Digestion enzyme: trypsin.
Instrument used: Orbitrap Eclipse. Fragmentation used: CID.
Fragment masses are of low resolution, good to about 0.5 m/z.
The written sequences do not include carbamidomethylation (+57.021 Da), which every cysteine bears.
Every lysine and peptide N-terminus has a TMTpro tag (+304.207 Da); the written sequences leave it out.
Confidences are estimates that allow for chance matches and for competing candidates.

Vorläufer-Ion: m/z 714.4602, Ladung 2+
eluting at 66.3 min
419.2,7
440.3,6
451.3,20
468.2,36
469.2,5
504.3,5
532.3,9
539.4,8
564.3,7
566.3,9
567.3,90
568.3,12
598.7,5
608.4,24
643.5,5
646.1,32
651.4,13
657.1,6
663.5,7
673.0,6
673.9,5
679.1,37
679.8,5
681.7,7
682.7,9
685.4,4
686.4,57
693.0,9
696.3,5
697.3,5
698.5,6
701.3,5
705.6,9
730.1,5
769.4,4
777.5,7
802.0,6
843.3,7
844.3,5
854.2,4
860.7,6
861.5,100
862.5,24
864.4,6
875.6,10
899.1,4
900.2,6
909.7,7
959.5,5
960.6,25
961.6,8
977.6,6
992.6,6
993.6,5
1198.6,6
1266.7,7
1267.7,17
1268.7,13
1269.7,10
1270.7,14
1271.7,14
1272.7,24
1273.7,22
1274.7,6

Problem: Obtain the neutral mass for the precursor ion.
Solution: Multiplying (m/z − 1.00728) by 2 gives a neutral mass of 1426.906 Da.

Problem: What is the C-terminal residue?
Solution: Lysine [K].

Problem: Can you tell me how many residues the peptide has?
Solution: Its length is 7 residues.

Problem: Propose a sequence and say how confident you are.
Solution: YVPLSLK (confidence 95%)

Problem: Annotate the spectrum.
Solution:
mz,ion
451.3,y1
564.3,y2
651.4,y3
861.5,y5
960.6,y6
468.2,b1
567.3,b2
777.5,b4
864.4,b5
977.6,b6
959.5,b6-H2O
440.3,a1
539.4,a2
705.6,precursor-H2O(2+)
469.2,b1 13C
568.3,b2 13C
862.5,y5 13C
961.6,y6 13C

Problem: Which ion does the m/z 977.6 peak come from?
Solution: The annotation at m/z 977.6 is b6, which stands for the first 6 residues (YVPLSL), charge 1+.

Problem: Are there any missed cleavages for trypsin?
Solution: None present.

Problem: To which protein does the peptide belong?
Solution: Cytosolic acyl coenzyme A thioester hydrolase (ACOT7, O00154), residues 162 to 168.